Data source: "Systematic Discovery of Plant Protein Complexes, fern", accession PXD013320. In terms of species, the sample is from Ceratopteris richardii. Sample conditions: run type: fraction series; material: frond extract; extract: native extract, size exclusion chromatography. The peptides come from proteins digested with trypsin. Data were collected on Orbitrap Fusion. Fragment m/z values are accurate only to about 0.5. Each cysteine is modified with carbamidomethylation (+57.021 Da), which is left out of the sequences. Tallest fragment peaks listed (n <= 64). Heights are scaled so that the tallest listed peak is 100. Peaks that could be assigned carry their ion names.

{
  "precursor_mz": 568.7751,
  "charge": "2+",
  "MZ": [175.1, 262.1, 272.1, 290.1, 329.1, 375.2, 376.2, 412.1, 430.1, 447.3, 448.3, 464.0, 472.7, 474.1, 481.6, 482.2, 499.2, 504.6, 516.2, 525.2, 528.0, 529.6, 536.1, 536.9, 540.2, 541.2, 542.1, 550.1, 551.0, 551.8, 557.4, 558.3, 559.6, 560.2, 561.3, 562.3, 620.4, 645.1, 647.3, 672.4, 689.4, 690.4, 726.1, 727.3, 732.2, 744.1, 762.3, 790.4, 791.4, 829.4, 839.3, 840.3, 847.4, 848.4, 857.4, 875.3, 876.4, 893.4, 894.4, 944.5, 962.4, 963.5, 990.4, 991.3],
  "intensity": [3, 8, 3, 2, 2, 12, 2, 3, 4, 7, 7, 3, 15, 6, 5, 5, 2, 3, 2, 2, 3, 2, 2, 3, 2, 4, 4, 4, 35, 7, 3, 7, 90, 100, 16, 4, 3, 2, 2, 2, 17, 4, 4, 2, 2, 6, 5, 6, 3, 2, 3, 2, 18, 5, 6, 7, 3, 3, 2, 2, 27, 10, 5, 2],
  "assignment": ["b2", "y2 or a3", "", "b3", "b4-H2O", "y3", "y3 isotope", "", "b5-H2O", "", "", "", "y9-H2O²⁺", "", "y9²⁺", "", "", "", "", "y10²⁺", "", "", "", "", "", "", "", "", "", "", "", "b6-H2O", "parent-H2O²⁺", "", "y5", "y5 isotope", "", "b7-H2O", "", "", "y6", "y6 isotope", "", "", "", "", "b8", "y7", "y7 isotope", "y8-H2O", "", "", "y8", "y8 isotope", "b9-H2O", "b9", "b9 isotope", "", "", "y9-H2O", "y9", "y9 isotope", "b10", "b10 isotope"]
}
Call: SSDGTQSVLDK (confidence 0.99)
Mods: none
Molecular formula: C45H77N13O21
Monoisotopic mass: 1135.5357 Da
Mass error: -0.0 ppm
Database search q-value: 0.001
Specificity: one end was not made by the enzyme